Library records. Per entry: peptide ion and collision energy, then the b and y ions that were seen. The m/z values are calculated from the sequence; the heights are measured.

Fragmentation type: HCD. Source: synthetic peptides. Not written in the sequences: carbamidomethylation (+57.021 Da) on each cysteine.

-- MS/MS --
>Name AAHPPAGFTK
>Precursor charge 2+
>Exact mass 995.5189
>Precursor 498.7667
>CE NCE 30
# mz | RelativeIntensity | label
147.113 | 6 | y1
248.160 | 4 | y2
280.140 | 49 | b3
359.200 | 13 | y7^2
377.193 | 2 | b4
427.730 | 24 | y8^2
452.250 | 1 | y4
463.248 | 2 | y9^2
523.287 | 1 | y5
602.305 | 3 | b7
620.340 | 14 | y6
717.393 | 100 | y7
749.373 | 4 | b8
850.421 | 2 | b9
854.452 | 1 | y8

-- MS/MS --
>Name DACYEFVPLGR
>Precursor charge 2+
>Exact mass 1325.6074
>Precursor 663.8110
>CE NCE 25
# mz | RelativeIntensity | label
175.119 | 1 | y1
187.071 | 4 | b2
232.140 | 4 | y2
345.224 | 2 | y3
347.102 | 38 | b3
442.277 | 100 | y4
510.165 | 7 | b4
541.346 | 26 | y5
570.779 | 24 | y9^2
639.208 | 11 | b5
688.414 | 48 | y6
786.276 | 14 | b6
817.457 | 51 | y7
885.345 | 11 | b7
980.520 | 49 | y8
1140.551 | 5 | y9

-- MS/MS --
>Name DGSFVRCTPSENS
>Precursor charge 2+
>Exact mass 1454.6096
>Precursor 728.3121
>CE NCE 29
# mz | RelativeIntensity | label
106.050 | 6 | y1
173.056 | 6 | b2
220.093 | 39 | y2
260.088 | 18 | b3
349.135 | 7 | y3
407.156 | 8 | b4
411.682 | 1 | b7^2
436.167 | 2 | y4
462.206 | 7 | b8^2
506.225 | 5 | b5
510.732 | 2 | b9^2
533.220 | 51 | y5
554.248 | 6 | b10^2
618.769 | 6 | b11^2
634.268 | 4 | y6
662.326 | 16 | b6
822.356 | 9 | b7
923.404 | 100 | b8
950.400 | 14 | y8
1020.457 | 2 | b9
1049.468 | 8 | y9
1107.489 | 23 | b10
1236.531 | 42 | b11

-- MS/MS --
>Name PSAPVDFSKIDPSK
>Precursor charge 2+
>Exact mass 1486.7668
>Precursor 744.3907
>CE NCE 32
# mz | RelativeIntensity | label
147.113 | 19 | y1
185.092 | 29 | b2
234.145 | 12 | y2
256.129 | 32 | b3
331.198 | 100 | y3
353.182 | 3 | b4
446.225 | 11 | y4
452.250 | 3 | b5
559.309 | 4 | y5
567.277 | 10 | b6
568.303 | 3 | y10^2
616.830 | 65 | y11^2
652.348 | 29 | y12^2
687.404 | 9 | y6
695.864 | 8 | y13^2
774.436 | 14 | y7
921.504 | 23 | y8
929.473 | 3 | b9
1036.531 | 36 | y9
1042.557 | 4 | b10
1135.599 | 15 | y10
1157.584 | 30 | b11
1232.652 | 74 | y11
1303.689 | 8 | y12
1390.721 | 10 | y13

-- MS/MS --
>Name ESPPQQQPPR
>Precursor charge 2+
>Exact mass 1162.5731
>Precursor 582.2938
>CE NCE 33
# mz | RelativeIntensity | label
175.119 | 1 | y1
369.224 | 12 | y3
425.730 | 12 | y7^2
474.257 | 100 | y8^2
497.283 | 3 | y4
625.342 | 3 | y5
753.400 | 2 | y6
850.453 | 12 | y7
947.506 | 4 | y8

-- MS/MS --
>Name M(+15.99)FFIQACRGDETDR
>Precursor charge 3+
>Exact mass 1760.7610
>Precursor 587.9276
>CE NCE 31
# mz | RelativeIntensity | label
175.119 | 26 | y1
295.111 | 20 | b2
391.194 | 5 | y3
442.180 | 20 | b3
504.712 | 5 | y8^2
520.236 | 14 | y4
540.230 | 20 | y9^2
604.260 | 54 | y10^2
660.802 | 83 | y11^2
692.285 | 3 | y6
734.336 | 100 | y12^2
807.870 | 30 | y13^2

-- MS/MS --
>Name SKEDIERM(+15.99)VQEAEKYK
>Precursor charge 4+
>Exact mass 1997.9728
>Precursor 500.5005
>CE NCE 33
# mz | RelativeIntensity | label
147.113 | 55 | y1
173.092 | 10 | b3^2
216.134 | 88 | b2
219.639 | 6 | y3^2
230.606 | 6 | b4^2
284.160 | 5 | y4^2
286.815 | 3 | b7^3
287.148 | 5 | b5^2
310.176 | 86 | y2
319.679 | 51 | y5^2
332.178 | 5 | y8^3
335.827 | 10 | b8^3
345.177 | 26 | b3
351.669 | 2 | b6^2
384.200 | 7 | y6^2
411.536 | 4 | b10^3
429.719 | 23 | b7^2
438.271 | 54 | y3
448.230 | 7 | y7^2
454.550 | 4 | b11^3
460.204 | 60 | b4
476.238 | 13 | y11^3
478.229 | 2 | b12^3
497.764 | 5 | y8^2
503.237 | 79 | b8^2
513.933 | 11 | y12^3
552.275 | 15 | y13^3
552.771 | 88 | b9^2
567.314 | 96 | y4
573.288 | 19 | b5
595.289 | 20 | y14^3
616.801 | 44 | b10^2
618.296 | 5 | b15^3
637.988 | 6 | y15^3
638.351 | 100 | y5
649.332 | 24 | y10^2
681.322 | 24 | b11^2
702.330 | 2 | b6
713.853 | 21 | y11^2
716.840 | 4 | b12^2
767.393 | 78 | y6
770.395 | 18 | y12^2
781.362 | 4 | b13^2
827.909 | 9 | y13^2
858.432 | 3 | b7
892.430 | 2 | y14^2
895.452 | 13 | y7
1005.467 | 2 | b8
1104.535 | 3 | b9

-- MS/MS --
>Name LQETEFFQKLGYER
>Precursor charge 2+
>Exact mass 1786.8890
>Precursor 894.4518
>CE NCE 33
# mz | RelativeIntensity | label
175.119 | 29 | y1
242.150 | 100 | b2
304.162 | 13 | y2
371.193 | 30 | b3
467.225 | 10 | y3
472.240 | 8 | b4
520.780 | 5 | y8^2
524.246 | 80 | y4
594.314 | 14 | y9^2
601.283 | 7 | b5
637.330 | 62 | y5
658.835 | 6 | y10^2
709.359 | 26 | y11^2
765.425 | 53 | y6
773.880 | 27 | y12^2
837.910 | 18 | y13^2
893.484 | 56 | y7
895.420 | 3 | b7
1040.552 | 73 | y8
1151.573 | 2 | b9
1187.621 | 70 | y9
1264.657 | 6 | b10
1316.663 | 40 | y10
1417.711 | 47 | y11
1546.754 | 66 | y12
1674.812 | 1 | y13

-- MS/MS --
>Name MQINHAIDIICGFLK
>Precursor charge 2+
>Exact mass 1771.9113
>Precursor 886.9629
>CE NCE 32
# mz | RelativeIntensity | label
147.113 | 37 | y1
260.106 | 79 | b2
260.197 | 35 | y2
373.190 | 15 | b3
407.265 | 13 | y3
462.224 | 6 | b8^2
464.287 | 27 | y4
487.233 | 10 | b4
518.766 | 7 | b9^2
624.317 | 62 | y5
643.850 | 27 | y11^2
683.834 | 10 | b12^2
695.329 | 39 | b6
700.871 | 17 | y12^2
737.401 | 20 | y6
757.413 | 19 | y13^2
808.413 | 20 | b7
821.443 | 7 | y14^2
850.486 | 22 | y7
923.440 | 34 | b8
965.512 | 35 | y8
1036.524 | 33 | b9
1078.597 | 43 | y9
1149.634 | 100 | y10
1286.693 | 36 | y11
1366.661 | 13 | b12
1400.735 | 24 | y12
1626.813 | 5 | b14

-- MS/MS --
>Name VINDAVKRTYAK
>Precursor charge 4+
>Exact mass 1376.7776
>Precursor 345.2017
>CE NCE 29
# mz | RelativeIntensity | label
147.113 | 28 | y1
218.150 | 15 | y2
319.685 | 5 | y5^2
383.732 | 8 | y6^2
433.266 | 17 | y7^2
468.785 | 39 | y8^2
526.298 | 59 | y9^2
583.320 | 100 | y10^2
638.362 | 14 | y5
766.457 | 22 | y6
865.525 | 10 | y7
936.562 | 4 | y8

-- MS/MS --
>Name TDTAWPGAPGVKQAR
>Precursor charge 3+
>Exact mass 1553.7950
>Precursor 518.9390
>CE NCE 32
# mz | RelativeIntensity | label
175.119 | 5 | y1
217.082 | 16 | b2
318.130 | 7 | b3
374.215 | 1 | y3
378.230 | 26 | y7^2
389.167 | 4 | b4
413.748 | 6 | y8^2
442.259 | 8 | y9^2
490.785 | 100 | y10^2
502.310 | 4 | y4
583.825 | 19 | y11^2
619.344 | 2 | y12^2
658.399 | 4 | y6
669.867 | 3 | y13^2
727.381 | 4 | y14^2
755.452 | 25 | y7
826.489 | 3 | y8
883.511 | 7 | y9
980.564 | 13 | y10

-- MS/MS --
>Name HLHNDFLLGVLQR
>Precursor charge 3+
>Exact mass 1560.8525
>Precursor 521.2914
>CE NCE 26
# mz | RelativeIntensity | label
175.119 | 3 | y1
251.630 | 2 | b4^2
258.169 | 2 | y4^2
303.178 | 5 | y2
309.143 | 28 | b5^2
343.221 | 10 | y6^2
382.677 | 47 | b6^2
416.262 | 18 | y3
439.219 | 41 | b7^2
495.761 | 13 | b8^2
515.330 | 12 | y4
524.272 | 12 | b9^2
572.352 | 100 | y5
573.806 | 2 | b10^2
617.279 | 10 | b5
685.436 | 59 | y6
764.347 | 31 | b6
798.520 | 11 | y7
877.432 | 29 | b7
945.588 | 2 | y8
990.516 | 1 | b8
1047.537 | 3 | b9

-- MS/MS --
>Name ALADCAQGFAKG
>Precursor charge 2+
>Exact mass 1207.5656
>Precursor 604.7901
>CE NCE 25
# mz | RelativeIntensity | label
185.128 | 47 | b2
204.134 | 11 | y2
256.166 | 12 | b3
275.171 | 12 | y3
371.193 | 6 | b4
419.697 | 6 | y8^2
422.240 | 4 | y4
477.211 | 4 | y9^2
479.261 | 16 | y5
512.729 | 16 | y10^2
531.223 | 3 | b5
569.271 | 8 | y11^2
602.260 | 3 | b6
607.320 | 11 | y6
678.357 | 16 | y7
730.319 | 4 | b7
787.340 | 2 | b8
838.388 | 23 | y8
934.409 | 4 | b9
953.415 | 48 | y9
1005.446 | 6 | b10
1024.452 | 100 | y10
1137.536 | 1 | y11

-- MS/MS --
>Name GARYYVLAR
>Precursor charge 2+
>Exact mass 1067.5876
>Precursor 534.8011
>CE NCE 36
# mz | RelativeIntensity | label
129.066 | 25 | b2
175.119 | 100 | y1
246.156 | 14 | y2
285.167 | 25 | b3
306.150 | 3 | b5^2
355.685 | 4 | b6^2
359.240 | 23 | y3
448.230 | 4 | b4
458.309 | 37 | y4
470.772 | 8 | y7^2
506.290 | 2 | y8^2
611.294 | 24 | b5
621.372 | 71 | y5
710.362 | 63 | b6
784.435 | 93 | y6
823.446 | 51 | b7
894.483 | 30 | b8